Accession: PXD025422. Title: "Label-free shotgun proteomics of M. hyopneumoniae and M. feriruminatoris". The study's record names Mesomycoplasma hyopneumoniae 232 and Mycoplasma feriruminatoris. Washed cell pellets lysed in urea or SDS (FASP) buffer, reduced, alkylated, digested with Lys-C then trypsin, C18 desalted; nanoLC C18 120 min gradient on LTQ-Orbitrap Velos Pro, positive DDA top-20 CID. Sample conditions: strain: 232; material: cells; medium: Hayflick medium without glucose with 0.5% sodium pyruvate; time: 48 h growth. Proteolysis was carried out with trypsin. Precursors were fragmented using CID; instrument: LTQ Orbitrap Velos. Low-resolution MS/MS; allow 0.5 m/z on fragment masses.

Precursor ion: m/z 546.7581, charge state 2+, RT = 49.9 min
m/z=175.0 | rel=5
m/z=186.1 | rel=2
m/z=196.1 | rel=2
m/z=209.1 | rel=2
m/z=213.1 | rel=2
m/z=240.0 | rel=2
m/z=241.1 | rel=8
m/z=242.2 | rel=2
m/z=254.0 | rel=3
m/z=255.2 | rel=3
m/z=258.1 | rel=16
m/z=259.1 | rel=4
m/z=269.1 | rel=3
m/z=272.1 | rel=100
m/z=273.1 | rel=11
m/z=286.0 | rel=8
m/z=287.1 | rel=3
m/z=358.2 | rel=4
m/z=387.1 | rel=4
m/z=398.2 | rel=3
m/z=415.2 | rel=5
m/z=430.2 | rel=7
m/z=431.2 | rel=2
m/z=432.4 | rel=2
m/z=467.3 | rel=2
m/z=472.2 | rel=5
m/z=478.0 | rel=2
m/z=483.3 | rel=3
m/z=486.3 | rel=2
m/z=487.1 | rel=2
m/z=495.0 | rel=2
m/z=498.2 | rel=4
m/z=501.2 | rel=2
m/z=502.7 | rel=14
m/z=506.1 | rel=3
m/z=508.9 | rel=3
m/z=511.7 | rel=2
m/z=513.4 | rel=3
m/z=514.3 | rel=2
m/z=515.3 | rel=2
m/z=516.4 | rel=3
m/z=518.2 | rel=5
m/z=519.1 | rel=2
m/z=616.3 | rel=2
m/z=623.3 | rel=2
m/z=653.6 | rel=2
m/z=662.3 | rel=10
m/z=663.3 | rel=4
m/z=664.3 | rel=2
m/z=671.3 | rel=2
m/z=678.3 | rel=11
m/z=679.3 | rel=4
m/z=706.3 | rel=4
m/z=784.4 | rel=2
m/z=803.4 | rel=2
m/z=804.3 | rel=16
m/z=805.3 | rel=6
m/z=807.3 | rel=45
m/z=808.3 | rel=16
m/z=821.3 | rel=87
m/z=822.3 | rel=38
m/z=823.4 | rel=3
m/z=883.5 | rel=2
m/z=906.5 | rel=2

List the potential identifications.
* WVEQYDPR [0.98]

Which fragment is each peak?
{"175.0": "y1", "254.0": "y2-H2O", "258.1": "a2", "272.1": "y2", "286.0": "b2", "415.2": "b3", "678.3": "y5", "679.3": "y5 M+1", "706.3": "b5", "804.3": "b6-NH3", "805.3": "b6-NH3 M+1", "807.3": "y6", "808.3": "y6 M+1", "821.3": "b6", "822.3": "b6 M+1", "906.5": "y7"}

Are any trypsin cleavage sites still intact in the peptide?
Zero.

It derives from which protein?
Uncharacterized protein (mhp493, Q600G2, Mesomycoplasma hyopneumoniae), residues 1191 to 1198.

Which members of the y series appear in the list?
y1, y2, y5, y6 and y7.

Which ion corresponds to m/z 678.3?
The ion y5 accounts for m/z 678.3: the last 5 residues (QYDPR), charge 1+.